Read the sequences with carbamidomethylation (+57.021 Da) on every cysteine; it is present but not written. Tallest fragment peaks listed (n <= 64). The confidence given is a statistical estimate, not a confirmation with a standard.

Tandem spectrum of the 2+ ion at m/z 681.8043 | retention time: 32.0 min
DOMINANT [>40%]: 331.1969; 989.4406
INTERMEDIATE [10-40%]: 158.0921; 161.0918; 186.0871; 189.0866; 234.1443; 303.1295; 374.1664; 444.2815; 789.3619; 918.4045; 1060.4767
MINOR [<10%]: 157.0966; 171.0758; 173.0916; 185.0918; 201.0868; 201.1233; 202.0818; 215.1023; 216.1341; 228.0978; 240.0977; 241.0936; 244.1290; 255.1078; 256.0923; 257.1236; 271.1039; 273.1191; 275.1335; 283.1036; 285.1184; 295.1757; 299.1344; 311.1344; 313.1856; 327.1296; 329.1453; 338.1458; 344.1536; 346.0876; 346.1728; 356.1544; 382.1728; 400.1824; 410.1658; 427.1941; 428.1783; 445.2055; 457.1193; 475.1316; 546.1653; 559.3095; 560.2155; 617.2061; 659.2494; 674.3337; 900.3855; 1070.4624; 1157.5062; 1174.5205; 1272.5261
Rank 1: TSNAAEDDDLPSK, high, 99%
Mods: none
Molecular formula: C54H87N15O26
Precursor mass error: -0.5 ppm
Matched intensity: 87%
Backbone bonds with an ion: 10 of 12
Labelled peaks:
* 234.14 = y2+
* 331.20 = y3+
* 444.28 = y4+
* 559.31 = y5+
* 674.33 = y6+
* 789.36 = y7+
* 918.40 = y8+
* 989.44 = y9+
* 1060.48 = y10+
* 1174.52 = y11+
* 189.09 = b2+
* 303.13 = b3+
* 374.17 = b4+
* 445.21 = b5+
* 216.13 = y2-H2O+
* 313.19 = y3-H2O+
* 900.39 = y8-H2O+
* 171.08 = b2-H2O+
* 285.12 = b3-H2O+
* 356.15 = b4-H2O+
* 427.19 = b5-H2O+
* 428.18 = b5-NH3+
* 161.09 = a2+
* 275.13 = a3+
* 346.17 = a4+
* 157.10 = int PS-CO
* 158.09 = int NA-CO
* 173.09 = int AE-CO
* 185.09 = int PS
* 186.09 = int NA
* 201.09 = int AE
* 202.08 = int SN
* 255.11 = int SNA-H2O
* 257.12 = int NAA
* 273.12 = int SNA
* 344.15 = int SNAA
* 346.09 = int DDD
* 475.13 = int EDDD

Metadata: Digestion enzyme: trypsin. The fragmentation method was HCD, and the measurements were made on Q Exactive.